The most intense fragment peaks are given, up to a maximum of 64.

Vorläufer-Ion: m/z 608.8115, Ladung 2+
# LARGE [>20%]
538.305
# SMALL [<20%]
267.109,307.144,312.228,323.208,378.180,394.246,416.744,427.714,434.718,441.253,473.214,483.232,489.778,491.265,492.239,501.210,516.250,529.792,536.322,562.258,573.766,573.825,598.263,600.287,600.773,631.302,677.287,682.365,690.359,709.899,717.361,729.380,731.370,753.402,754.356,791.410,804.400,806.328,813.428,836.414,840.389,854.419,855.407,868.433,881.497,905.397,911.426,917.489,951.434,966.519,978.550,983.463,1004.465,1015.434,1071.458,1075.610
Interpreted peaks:
| m/z | ion |
|---|---|
| 312.228 | b3 |
| 562.258 | y5 |
| 677.287 | y6 |
| 806.328 | y7 |
| 905.397 | y8 |
| 1004.465 | y9 |
Proposed peptides:
  VLVVEDNSDAR [90%]
Modifications: none | Error: -0.9 ppm | Matched intensity: 11% | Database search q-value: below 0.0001 | Protein match: histidine kinase (MXAN_0229, Q1DFR2) | Organism: Myxococcus xanthus | Neutral mass: 1215.608 Da

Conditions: Taxonomy: Myxococcus xanthus DK 1622. Enzymatic digestion was performed using trypsin. Spectra were acquired by HCD fragmentation; the instrument was Orbitrap Exploris 480.